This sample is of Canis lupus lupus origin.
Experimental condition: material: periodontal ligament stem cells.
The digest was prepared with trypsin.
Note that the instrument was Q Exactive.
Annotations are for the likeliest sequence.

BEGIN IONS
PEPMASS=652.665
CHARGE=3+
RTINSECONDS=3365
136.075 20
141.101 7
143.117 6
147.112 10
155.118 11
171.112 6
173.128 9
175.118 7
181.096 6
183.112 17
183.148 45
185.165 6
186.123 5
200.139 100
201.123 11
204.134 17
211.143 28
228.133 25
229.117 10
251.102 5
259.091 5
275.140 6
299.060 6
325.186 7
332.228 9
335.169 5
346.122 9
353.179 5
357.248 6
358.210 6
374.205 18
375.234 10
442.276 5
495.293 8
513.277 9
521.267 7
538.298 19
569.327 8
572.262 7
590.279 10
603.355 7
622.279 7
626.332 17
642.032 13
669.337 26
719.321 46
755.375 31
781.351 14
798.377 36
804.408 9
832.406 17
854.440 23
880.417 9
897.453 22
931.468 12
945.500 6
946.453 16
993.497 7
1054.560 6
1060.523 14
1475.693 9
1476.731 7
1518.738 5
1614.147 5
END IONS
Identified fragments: 147.11 = y1+ +K; 204.13 = y2+ +G; 375.23 = y3+ +K(carb); 538.30 = y4+ +Y; 669.34 = y5+ +M; 335.17 = y5++; 798.38 = y6+ +E; 897.45 = y7+ +V; 1518.74 = y12+; 228.13 = b2+ +NL; 325.19 = b3+ +P; 946.45 = b8+; 186.12 = y2-H2O+; 358.21 = y3-NH3+; 521.27 = y4-NH3+; 781.35 = y6-NH3+; 880.42 = y7-NH3+; 993.50 = y8-NH3+; 200.14 = a2+; 183.15 = int. LP-CO; 201.12 = int. VE-CO; 211.14 = int. LP; 229.12 = int. VE; 251.10 = int. YS; 259.09 = int. EE; 346.12 = int. SEE; 374.21 = int. PIY; 590.28 = int. PIYSE; 719.32 = int. PIYSEE; 136.08 = immonium Y
Interpretation: NLPIYSEEIVEMYK(carb)GK (strong, 90%)
PTMs: carbamylation on K14
Monoisotopic mass: 1954.9710 Da
Protein match: Myosin-9 (MYH9, Q258K2)
Residues whose order the peaks leave open: N1-L2, Y5-E8